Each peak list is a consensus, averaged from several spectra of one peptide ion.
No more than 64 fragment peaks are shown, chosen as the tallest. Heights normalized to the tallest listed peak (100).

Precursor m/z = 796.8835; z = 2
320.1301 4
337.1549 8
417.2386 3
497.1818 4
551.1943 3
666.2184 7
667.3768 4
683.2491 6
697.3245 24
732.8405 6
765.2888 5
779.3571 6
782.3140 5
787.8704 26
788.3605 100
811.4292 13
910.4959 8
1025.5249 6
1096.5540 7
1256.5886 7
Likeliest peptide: QAHC(cam)ADVGSHLLER (high)
Modifications: carbamidomethylation on C4
Elemental formula: C65H105N23O22S
Calculated monoisotopic mass: 1591.7525 Da
Bonds covered: 9 of 13
Order not fixed by the main ion series: G8-S9, H10-L11, L12-R14
Annotation:
- b3-NH3+, 320.13
- b3+, 337.15
- y3+, 417.24
- b4+, 497.18
- b5-NH3+, 551.19
- b6-NH3+, 666.22
- y5+, 667.38
- b6+, 683.25
- y12++, 697.32
- y13++, 732.84
- b7-NH3+, 765.29
- b7+, 782.31
- parent-H2O++, 787.87
- parent-NH3++, 788.36
- y7+, 811.43
- y8+, 910.50
- y9+, 1025.52
- y10+, 1096.55
- y11+, 1256.59

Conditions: The analysed material came from Zea mays. MS2 fragmentation method: CID.